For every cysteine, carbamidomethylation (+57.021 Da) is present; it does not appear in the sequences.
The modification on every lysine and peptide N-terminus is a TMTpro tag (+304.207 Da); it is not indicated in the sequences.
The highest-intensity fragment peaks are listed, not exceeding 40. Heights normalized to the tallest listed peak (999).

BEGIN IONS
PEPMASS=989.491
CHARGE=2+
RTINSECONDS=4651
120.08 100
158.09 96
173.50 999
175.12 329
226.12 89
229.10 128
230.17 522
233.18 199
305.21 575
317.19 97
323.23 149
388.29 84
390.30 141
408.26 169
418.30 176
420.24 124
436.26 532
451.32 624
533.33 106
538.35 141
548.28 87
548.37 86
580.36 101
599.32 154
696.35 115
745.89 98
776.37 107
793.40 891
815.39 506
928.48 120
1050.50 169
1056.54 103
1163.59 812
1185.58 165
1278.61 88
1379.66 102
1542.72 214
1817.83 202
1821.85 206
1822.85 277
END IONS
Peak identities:
175.12  y(1)
317.19  y(3)
696.35  y(6)
793.40  y(7)
1050.50  y(9)
1163.59  y(10)
1278.61  y(11)
1379.66  y(12)
1542.72  y(13)
436.26  b(1)
599.32  b(2)
815.39  b(4)
928.48  b(5)
1056.54  b(6)
1185.58  b(7)
158.09  y(1)-NH3
548.28  y(5)-NH3
776.37  y(7)-NH3
408.26  a(1)
229.10  internal-PM
120.08  imm(F)
305.21  whole tag
Peptide call: MYTDIQEPMFTAAR
Probability correct: 0.99
Other candidates: none
PTMs: only the fixed ones
Calculated monoisotopic mass: 1976.9661 Da
Intensity explained: 57%
From protein: Ubiquilin-4 (Ubqln4, D4A3P1)
Neutral mass: 1976.967 Da

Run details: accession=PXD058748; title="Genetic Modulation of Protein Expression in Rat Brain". Taxon: Rattus norvegicus. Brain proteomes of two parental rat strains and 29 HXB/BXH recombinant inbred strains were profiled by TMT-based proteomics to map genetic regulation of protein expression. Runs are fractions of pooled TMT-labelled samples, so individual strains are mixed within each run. The sample: material: whole brain. Digest: trypsin. Measured on Orbitrap Fusion (HCD).